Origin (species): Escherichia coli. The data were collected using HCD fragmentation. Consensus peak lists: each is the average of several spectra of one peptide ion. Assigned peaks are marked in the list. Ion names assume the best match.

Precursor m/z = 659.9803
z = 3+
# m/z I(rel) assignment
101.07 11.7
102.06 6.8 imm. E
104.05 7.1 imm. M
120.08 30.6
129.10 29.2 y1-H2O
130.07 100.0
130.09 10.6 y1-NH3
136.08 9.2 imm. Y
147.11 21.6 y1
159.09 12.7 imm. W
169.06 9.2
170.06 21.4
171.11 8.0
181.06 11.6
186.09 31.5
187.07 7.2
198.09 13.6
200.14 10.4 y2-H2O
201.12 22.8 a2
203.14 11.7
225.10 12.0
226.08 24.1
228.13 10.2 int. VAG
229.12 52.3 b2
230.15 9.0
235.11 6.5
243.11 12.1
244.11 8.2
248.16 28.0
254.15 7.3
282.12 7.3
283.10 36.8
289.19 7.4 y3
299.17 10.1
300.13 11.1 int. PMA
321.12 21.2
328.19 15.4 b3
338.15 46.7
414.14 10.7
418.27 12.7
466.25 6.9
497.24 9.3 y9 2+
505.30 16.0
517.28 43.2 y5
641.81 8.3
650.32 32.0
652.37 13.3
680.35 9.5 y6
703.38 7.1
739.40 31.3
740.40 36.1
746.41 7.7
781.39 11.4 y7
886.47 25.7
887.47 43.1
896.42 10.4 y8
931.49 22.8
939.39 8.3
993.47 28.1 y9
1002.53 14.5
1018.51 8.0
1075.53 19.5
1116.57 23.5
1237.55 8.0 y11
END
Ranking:
  VEVAGWVEDPDTYPMAAK: 80%
  VEVAGWVEDPN[Deamidated]TYPMAAK: 10%